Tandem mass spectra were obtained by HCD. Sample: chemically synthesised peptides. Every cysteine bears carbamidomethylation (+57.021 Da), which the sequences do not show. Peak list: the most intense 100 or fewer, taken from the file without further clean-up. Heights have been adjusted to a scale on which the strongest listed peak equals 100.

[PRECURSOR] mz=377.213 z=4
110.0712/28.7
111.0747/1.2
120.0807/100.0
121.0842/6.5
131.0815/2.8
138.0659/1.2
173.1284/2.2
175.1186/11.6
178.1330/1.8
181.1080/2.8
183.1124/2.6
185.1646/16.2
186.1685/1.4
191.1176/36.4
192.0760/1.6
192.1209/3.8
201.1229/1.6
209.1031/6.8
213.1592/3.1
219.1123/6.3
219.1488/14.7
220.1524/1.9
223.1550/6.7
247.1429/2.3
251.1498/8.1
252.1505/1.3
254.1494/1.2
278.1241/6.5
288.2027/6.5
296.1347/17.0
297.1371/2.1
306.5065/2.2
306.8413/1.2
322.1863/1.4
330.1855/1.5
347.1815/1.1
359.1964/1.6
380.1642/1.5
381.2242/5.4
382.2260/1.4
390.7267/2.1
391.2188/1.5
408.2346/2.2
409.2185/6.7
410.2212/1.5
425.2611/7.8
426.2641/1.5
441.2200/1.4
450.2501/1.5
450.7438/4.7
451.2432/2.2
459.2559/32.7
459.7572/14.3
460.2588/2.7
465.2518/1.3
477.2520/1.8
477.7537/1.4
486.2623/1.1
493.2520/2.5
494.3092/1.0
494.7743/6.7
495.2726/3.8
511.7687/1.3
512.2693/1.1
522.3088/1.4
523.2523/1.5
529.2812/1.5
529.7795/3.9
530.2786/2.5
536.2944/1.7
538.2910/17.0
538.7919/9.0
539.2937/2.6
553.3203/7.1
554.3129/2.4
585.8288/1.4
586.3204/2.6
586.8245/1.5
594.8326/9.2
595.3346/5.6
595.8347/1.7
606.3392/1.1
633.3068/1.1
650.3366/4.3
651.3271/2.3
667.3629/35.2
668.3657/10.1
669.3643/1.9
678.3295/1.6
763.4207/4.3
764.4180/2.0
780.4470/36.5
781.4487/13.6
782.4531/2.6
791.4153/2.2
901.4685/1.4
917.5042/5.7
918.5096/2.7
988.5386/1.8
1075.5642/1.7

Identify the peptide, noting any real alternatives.
  AFVLSAHLNQHLR (almost certain)

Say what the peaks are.
* 110.0712 = immonium H
* 111.0747 = immonium H isotope
* 120.0807 = immonium F
* 121.0842 = immonium F isotope
* 173.1284 = int. LS-CO
* 175.1186 = y1+
* 181.1080 = int. AH-CO
* 183.1124 = int. LS-H2O
* 185.1646 = int. VL-CO
* 186.1685 = int. VL-CO isotope
* 191.1176 = a2+
* 192.1209 = a2+ isotope
* 201.1229 = int. LS
* 209.1031 = int. AH
* 213.1592 = int. VL
* 219.1123 = b2+
* 219.1488 = int. FV-CO
* 220.1524 = int. FV-CO isotope
* 223.1550 = int. HL-CO
* 247.1429 = int. FV
* 251.1498 = int. HL
* 252.1505 = int. HL isotope
* 278.1241 = int. SAH-H2O
* 288.2027 = y2+
* 296.1347 = int. SAH
* 297.1371 = int. SAH isotope
* 306.5065 = y7+++
* 306.8413 = y7+++ isotope
* 322.1863 = int. AHL
* 330.1855 = y8+++
* 359.1964 = y9+++
* 380.1642 = int. NQH
* 390.7267 = y6++
* 408.2346 = y3-NH3+
* 409.2185 = int. LSAH
* 410.2212 = int. LSAH isotope
* 425.2611 = y3+
* 426.2641 = y3+ isotope
* 450.7438 = y7-NH3++
* 451.2432 = y7-NH3++ isotope
* 459.2559 = y7++
* 459.7572 = y7++ isotope
* 460.2588 = y7++ 2nd isotope
* 486.2623 = y8-NH3++
* 493.2520 = int. HLNQ
* 494.7743 = y8++
* 495.2726 = y8++ isotope
* 529.2812 = y9-H2O++
* 529.7795 = y9-NH3++
* 530.2786 = y9-NH3++ isotope
* 536.2944 = y4-NH3+
* 538.2910 = y9++
* 538.7919 = y9++ isotope
* 539.2937 = y9++ 2nd isotope
* 553.3203 = y4+
* 585.8288 = y10-H2O++
* 586.3204 = y10-NH3++
* 586.8245 = y10-NH3++ isotope
* 594.8326 = y10++
* 595.3346 = y10++ isotope
* 595.8347 = y10++ 2nd isotope
* 650.3366 = y5-NH3+
* 667.3629 = y5+
* 668.3657 = y5+ isotope
* 669.3643 = y5+ 2nd isotope
* 763.4207 = y6-NH3+
* 764.4180 = y6-NH3+ isotope
* 780.4470 = y6+
* 781.4487 = y6+ isotope
* 782.4531 = y6+ 2nd isotope
* 917.5042 = y7+
* 918.5096 = y7+ isotope
* 988.5386 = y8+
* 1075.5642 = y9+

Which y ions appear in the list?
y1, y2, y3, y4, y5, y6, y7, y8, y9 and y10.

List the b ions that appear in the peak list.
b2.

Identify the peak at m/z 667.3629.
The ion y5+ gives the peak at m/z 667.3629; it corresponds to the last 5 residues (NQHLR), charge 1+.